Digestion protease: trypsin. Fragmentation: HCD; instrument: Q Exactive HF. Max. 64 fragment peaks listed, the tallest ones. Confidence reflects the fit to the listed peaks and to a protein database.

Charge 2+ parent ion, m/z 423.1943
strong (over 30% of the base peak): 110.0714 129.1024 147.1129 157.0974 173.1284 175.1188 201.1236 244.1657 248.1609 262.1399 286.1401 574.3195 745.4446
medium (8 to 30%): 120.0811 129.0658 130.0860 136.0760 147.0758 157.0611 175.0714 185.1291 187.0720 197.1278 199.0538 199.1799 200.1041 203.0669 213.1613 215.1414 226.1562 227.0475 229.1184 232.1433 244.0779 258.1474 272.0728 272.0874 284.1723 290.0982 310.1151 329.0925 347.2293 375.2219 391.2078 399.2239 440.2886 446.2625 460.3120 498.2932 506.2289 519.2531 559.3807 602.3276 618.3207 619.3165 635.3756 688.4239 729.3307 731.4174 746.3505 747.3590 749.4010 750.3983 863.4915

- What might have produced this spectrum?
  C(cam)Q(-nh3)GAALDK - 90%

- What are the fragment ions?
  129.10 y1-H2O | 130.09 y1-NH3 | 147.11 y1 | 244.08 a2 | 262.14 y2 | 272.07 b2 | 329.09 b3 | 375.22 y3 | 446.26 y4 | 574.32 y6